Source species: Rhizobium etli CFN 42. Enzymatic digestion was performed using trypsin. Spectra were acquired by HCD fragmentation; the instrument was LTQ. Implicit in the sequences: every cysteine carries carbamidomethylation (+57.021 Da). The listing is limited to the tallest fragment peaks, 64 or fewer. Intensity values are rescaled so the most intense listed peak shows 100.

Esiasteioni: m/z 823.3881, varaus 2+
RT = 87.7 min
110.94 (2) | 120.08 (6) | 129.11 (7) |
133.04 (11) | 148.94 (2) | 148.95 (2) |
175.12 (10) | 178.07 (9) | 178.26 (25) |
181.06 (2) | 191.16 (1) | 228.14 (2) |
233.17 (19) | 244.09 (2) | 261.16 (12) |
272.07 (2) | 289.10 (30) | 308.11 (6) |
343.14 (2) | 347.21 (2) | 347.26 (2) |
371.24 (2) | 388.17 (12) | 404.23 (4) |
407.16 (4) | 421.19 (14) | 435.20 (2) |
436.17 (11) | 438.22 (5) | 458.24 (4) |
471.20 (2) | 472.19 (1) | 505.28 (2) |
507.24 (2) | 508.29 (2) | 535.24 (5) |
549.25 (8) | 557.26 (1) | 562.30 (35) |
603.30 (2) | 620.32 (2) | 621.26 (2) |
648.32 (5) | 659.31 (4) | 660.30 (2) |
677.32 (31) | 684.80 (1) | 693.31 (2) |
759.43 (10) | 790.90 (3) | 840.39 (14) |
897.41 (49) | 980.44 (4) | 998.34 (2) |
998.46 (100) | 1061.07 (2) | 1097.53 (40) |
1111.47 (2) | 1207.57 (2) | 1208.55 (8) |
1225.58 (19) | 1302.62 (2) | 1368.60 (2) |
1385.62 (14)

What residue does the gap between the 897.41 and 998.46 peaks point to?
The interval measures 101.05 and matches threonine (T), residue mass 101.05.

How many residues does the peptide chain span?
The peptide has 14 residues.

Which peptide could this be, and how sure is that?
IFCQVTGYN(deam)GTTQR - very strong, 99%

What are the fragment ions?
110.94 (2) n/a | 120.08 (6) F immonium | 129.11 (7) n/a |
133.04 (11) C(cam) immonium | 148.94 (2) n/a | 148.95 (2) n/a |
175.12 (10) y1 | 178.07 (9) n/a | 178.26 (25) n/a |
181.06 (2) n/a | 191.16 (1) n/a | 228.14 (2) int. QV |
233.17 (19) a2 | 244.09 (2) n/a | 261.16 (12) b2 |
272.07 (2) n/a | 289.10 (30) int. CQ | 308.11 (6) int. FC |
343.14 (2) n/a | 347.21 (2) n/a | 347.26 (2) n/a |
371.24 (2) n/a | 388.17 (12) int. CQV | 404.23 (4) y3 |
407.16 (4) n/a | 421.19 (14) b3 | 435.20 (2) n/a |
436.17 (11) int. FCQ | 438.22 (5) n/a | 458.24 (4) n/a |
471.20 (2) n/a | 472.19 (1) n/a | 505.28 (2) y4 |
507.24 (2) n/a | 508.29 (2) n/a | 535.24 (5) int. FCQV |
549.25 (8) b4 | 557.26 (1) n/a | 562.30 (35) y5 |
603.30 (2) n/a | 620.32 (2) a5 | 621.26 (2) n/a |
648.32 (5) b5 | 659.31 (4) y6-H2O | 660.30 (2) y6-NH3 |
677.32 (31) y6 | 684.80 (1) y12-NH3^2+ | 693.31 (2) y12^2+ |
759.43 (10) n/a | 790.90 (3) n/a | 840.39 (14) y7 |
897.41 (49) y8 | 980.44 (4) y9-H2O | 998.34 (2) n/a |
998.46 (100) y9 | 1061.07 (2) n/a | 1097.53 (40) y10 |
1111.47 (2) n/a | 1207.57 (2) y11-H2O | 1208.55 (8) y11-NH3 |
1225.58 (19) y11 | 1302.62 (2) n/a | 1368.60 (2) y12-NH3 |
1385.62 (14) y12

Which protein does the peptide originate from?
Cytochrome c oxidase assembly protein CtaG (ctaG, Q2KBM0), residues 42 to 55.

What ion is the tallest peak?
The peak at m/z 998.46 is the ion y9, which here means the last 9 residues (TGYNGTTQR), charge 1+.

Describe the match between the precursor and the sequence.
With a calculated m/z of 823.3856, the error comes to +3.1 ppm.